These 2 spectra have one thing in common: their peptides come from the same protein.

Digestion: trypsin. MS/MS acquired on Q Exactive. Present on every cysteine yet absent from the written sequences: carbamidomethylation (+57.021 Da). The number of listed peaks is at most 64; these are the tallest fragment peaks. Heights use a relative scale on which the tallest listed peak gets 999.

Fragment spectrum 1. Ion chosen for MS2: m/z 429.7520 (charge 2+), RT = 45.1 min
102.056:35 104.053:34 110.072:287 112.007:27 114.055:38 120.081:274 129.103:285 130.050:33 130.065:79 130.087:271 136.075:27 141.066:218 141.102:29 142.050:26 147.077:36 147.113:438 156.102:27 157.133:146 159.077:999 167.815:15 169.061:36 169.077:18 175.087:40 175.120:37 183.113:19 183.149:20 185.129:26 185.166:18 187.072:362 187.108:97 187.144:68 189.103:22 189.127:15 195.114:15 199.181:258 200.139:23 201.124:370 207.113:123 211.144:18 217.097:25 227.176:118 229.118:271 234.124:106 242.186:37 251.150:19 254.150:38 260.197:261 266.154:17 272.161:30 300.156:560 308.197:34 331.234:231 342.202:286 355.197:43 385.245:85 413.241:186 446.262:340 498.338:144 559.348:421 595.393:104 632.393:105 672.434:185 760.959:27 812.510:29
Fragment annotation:
ion	m/z
y1 +K	147.11
y2 +I	260.20
y3 +A	331.23
y4 +D	446.26
y5 +I	559.35
y6 +L	672.43
b2 +DA	187.07
b3 +L	300.16
b4 +I	413.24
y1-H2O	129.10
y1-NH3	130.09
y2-H2O	242.19
b2-H2O	169.06
a2	159.08
a3	272.16
a4	385.25
int. AL-CO	157.13
int. AL	185.13
int. LI-CO	199.18
int. ID-CO	201.12
int. LI	227.18
int. ID	229.12
int. LID	342.20
Interpretation: DALIDAIK
Confidence: 0.99

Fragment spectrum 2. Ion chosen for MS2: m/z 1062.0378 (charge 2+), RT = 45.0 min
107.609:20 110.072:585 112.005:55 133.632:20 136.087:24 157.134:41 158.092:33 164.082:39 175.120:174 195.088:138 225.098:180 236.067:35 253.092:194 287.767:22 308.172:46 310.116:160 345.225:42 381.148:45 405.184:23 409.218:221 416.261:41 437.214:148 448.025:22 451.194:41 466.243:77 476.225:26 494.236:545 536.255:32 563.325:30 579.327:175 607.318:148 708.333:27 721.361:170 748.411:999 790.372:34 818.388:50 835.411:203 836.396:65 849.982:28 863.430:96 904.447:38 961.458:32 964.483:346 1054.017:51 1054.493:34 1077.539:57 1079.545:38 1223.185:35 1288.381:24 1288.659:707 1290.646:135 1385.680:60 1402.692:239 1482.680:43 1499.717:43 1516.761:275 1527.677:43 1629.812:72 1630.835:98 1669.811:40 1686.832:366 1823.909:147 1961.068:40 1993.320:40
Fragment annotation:
ion	m/z
y1 +R	175.12
y3 +GL	345.23
y4 +A	416.26
y5 +F	563.33
y7 +GQ	748.41
y8 +D	863.43
y9 +T	964.48
y12 +PNI	1288.66
y13 +N	1402.69
y14 +N	1516.76
y15 +I	1629.81
y16 +G	1686.83
y17 +H	1823.91
b4	437.21
b5 +G	494.24
b6 +I	607.32
b7 +N	721.36
b8 +N	835.41
y1-NH3	158.09
y13-NH3	1385.68
y14-NH3	1499.72
y16-NH3	1669.81
y18-NH3++	961.46
b5-H2O	476.23
b8-NH3	818.39
b14-NH3++	708.33
a2	157.13
a4	409.22
a5	466.24
a6	579.33
int. HG	195.09
int. DH-CO	225.10
int. DH	253.09
int. HGI	308.17
int. DHG	310.12
imm(H)	110.07
Interpretation: AIDHGINNPNITDGQFAGLR
Confidence: 0.99

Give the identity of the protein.
5'-nucleotidase (TPE_0395, S6A2R0, Treponema pedis).

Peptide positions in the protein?
AIDHGINNPNITDGQFAGLR (465-484), DALIDAIK (545-552).

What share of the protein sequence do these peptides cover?
Coverage by residue: 28 of 570 (5%).